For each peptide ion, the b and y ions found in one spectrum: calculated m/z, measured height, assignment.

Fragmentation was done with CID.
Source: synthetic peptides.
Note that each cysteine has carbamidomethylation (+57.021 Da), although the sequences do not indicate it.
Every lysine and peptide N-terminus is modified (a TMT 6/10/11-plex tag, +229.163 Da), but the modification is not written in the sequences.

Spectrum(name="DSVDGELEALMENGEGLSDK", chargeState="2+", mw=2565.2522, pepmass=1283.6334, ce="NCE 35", ions={376.276: (21, "y1"), 432.229: (7, "b2"), 491.303: (6, "y2"), 531.298: (9, "b3"), 578.335: (13, "y3"), 646.325: (100, "b4"), 691.419: (6, "y4"), 703.346: (6, "b5"), 748.440: (31, "y5"), 832.389: (32, "b6"), 867.943: (3, "y14++"), 877.483: (6, "y6"), 932.464: (2, "y15++"), 934.504: (29, "y7"), 945.473: (23, "b7"), 960.975: (2, "y16++"), 1018.488: (2, "y17++"), 1048.547: (33, "y8"), 1068.022: (4, "y18++"), 1074.515: (55, "b8"), 1111.538: (2, "y19++"), 1145.552: (39, "b9"), 1177.590: (30, "y9"), 1258.636: (39, "b10"), 1308.630: (32, "y10"), 1389.677: (15, "b11"), 1421.714: (16, "y11"), 1492.751: (29, "y12"), 1518.719: (18, "b12"), 1621.794: (11, "y13"), 1632.762: (9, "b13"), 1689.784: (4, "b14"), 1734.878: (11, "y14"), 1818.827: (11, "b15"), 1875.848: (2, "b16"), 1920.942: (46, "y16"), 1988.932: (3, "b17")})

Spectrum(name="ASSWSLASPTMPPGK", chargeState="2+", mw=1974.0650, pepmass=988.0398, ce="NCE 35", ions={301.207: (1, "b1"), 376.276: (7, "y1"), 388.239: (3, "b2"), 433.297: (9, "y2"), 475.271: (4, "b3"), 530.350: (16, "y3"), 627.403: (100, "y4"), 661.351: (8, "b4"), 748.383: (15, "b5"), 750.908: (1, "y12++"), 758.443: (12, "y5"), 859.491: (6, "y6"), 861.467: (23, "b6"), 932.504: (42, "b7"), 956.544: (83, "y7"), 1019.536: (49, "b8"), 1043.576: (23, "y8"), 1114.613: (13, "y9"), 1116.589: (1, "b9"), 1217.636: (13, "b10"), 1227.697: (4, "y10"), 1314.729: (6, "y11"), 1348.677: (38, "b11"), 1445.730: (1, "b12"), 1500.808: (2, "y12"), 1599.804: (2, "b14"), 1674.872: (2, "y14")})

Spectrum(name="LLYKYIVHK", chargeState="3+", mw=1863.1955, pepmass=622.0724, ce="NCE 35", ions={257.171: (3, "y2++"), 306.705: (3, "y3++"), 343.254: (20, "b1"), 376.276: (64, "y1"), 444.779: (2, "y5++"), 456.338: (17, "b2"), 488.833: (45, "b4++"), 513.335: (53, "y2"), 570.365: (100, "b5++"), 612.403: (86, "y3"), 626.907: (40, "b6++"), 676.441: (72, "b7++"), 704.939: (17, "y7++"), 725.487: (16, "y4"), 744.971: (17, "b8++"), 761.482: (44, "y8++"), 888.550: (12, "y5"), 976.660: (2, "b4"), 1139.723: (2, "b5"), 1252.807: (5, "b6"), 1351.875: (5, "b7")})

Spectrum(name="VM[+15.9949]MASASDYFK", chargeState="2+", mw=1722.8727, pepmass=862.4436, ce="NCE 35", ions={329.239: (12, "b1"), 376.276: (24, "y1"), 476.274: (5, "b2"), 523.344: (12, "y2"), 559.290: (1, "y8++"), 607.315: (7, "b3"), 624.810: (2, "y9++"), 678.352: (10, "b4"), 686.407: (100, "y3"), 765.384: (6, "b5"), 801.434: (9, "y4"), 836.421: (10, "b6"), 888.466: (16, "y5"), 923.453: (4, "b7"), 959.504: (12, "y6"), 1038.480: (48, "b8"), 1046.536: (22, "y7"), 1117.573: (16, "y8"), 1201.543: (5, "b9"), 1248.613: (10, "y9"), 1348.611: (10, "b10"), 1395.649: (12, "y10")})

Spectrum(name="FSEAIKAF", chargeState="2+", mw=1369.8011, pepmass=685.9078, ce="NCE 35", ions={377.239: (8, "b1"), 464.271: (4, "b2"), 497.792: (1, "y7++"), 567.850: (44, "b6++"), 593.313: (12, "b3"), 594.381: (17, "y3"), 603.368: (100, "b7++"), 664.350: (16, "b4"), 707.465: (7, "y4"), 777.434: (10, "b5"), 778.502: (19, "y5"), 907.545: (6, "y6"), 994.577: (14, "y7")})